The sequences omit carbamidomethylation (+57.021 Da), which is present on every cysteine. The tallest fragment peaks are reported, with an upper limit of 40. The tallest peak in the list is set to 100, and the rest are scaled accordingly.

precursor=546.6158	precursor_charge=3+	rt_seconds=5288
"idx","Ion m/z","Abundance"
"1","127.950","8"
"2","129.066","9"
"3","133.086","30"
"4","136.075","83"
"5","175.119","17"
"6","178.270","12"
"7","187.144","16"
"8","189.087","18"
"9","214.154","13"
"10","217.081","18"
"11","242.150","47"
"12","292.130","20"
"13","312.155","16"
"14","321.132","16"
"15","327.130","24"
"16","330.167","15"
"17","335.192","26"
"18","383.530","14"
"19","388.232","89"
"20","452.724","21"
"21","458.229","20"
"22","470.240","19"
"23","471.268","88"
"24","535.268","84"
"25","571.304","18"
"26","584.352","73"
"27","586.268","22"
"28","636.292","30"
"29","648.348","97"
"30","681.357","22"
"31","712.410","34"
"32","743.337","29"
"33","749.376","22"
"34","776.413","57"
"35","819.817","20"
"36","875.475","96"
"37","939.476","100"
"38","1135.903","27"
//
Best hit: GALQDTIYQLM(+15.99)GGVR
Estimated probability: 99%
Modifications: oxidation on M11
Explained intensity: 74%
Cleavages seen: 8 of 14
Protein: Inosine-5'-monophosphate dehydrogenase (guaB, P65169)
Residues: 427-441
Taxon: Staphylococcus aureus
Measured neutral mass: 1636.826 Da
Assigned peaks:
129.07 b2
136.08 imm. Y
175.12 y1
189.09 internal-DT-CO
214.15 a3
217.08 internal-DT
242.15 b3
292.13 internal-YQ
312.16 internal-DTI-H2O
330.17 internal-DTI
388.23 y4
470.24 y8++
471.27 y5-CH4SO
535.27 y5
584.35 y6-CH4SO
648.35 y6
681.36 b7-H2O
712.41 y7-CH4SO
776.41 y7
875.48 y8-CH4SO
939.48 y8

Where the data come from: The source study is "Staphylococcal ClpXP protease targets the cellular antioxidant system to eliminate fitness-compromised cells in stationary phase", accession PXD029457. The sample was prepared from Staphylococcus aureus. The peptides come from proteins digested with trypsin. The instrument in this experiment was Orbitrap Fusion Lumos.